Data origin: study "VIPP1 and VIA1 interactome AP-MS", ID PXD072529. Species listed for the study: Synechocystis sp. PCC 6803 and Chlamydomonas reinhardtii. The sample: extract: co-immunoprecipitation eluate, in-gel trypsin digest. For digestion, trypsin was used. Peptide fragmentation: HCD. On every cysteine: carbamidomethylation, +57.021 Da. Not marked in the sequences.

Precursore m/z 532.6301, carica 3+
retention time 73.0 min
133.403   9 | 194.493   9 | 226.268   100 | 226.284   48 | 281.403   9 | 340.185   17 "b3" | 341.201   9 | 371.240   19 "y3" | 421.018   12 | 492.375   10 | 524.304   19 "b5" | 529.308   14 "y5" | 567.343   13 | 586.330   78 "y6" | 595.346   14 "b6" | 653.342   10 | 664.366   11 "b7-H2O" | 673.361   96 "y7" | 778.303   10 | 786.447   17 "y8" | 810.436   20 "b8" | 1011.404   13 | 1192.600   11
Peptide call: LPELAASQLSGSAPVR
How sure: 99%
Modified residues: none | Formula: C69H118N20O23 | Precursor mass error: +0.4 ppm | Backbone bonds with an ion: 8 of 15 | Observed mass: 1594.868 Da